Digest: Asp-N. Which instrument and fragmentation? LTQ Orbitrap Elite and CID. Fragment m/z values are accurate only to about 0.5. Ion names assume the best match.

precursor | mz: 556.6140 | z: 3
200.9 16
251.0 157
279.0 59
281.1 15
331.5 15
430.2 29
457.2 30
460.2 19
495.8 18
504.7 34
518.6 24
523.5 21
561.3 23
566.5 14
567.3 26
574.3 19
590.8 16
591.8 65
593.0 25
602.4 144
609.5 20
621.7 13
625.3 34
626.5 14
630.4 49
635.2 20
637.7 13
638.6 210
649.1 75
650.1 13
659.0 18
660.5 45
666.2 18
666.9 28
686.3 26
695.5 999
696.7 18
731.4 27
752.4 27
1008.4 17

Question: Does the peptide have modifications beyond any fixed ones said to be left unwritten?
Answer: No, none.

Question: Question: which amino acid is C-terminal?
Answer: Leucine or isoleucine, symbol L/I.

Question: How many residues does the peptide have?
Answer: 15 residues in total.

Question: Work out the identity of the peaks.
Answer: 251.0: a2, 279.0: b2, 430.2: y8²⁺, 504.7: b9²⁺, 518.6: y14³⁺, 523.5: y9²⁺, 561.3: y5, 602.4: y11²⁺, 666.9: y12²⁺, 695.5: y13²⁺, 731.4: y7, 1008.4: b9

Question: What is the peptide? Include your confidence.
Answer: {"DYGEASWKAVTEKAL": "confident"}

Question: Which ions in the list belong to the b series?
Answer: b2 and b9.

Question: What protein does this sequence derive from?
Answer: Putative leucine--tRNA ligase, cytoplasmic (lrs1, Q10490), residues 557 to 571.

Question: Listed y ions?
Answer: y5, y7, y8, y9, y11, y12, y13 and y14.

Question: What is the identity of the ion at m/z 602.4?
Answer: m/z 602.4 = y11²⁺; the last 11 residues (ASWKAVTEKAL), charge 2+.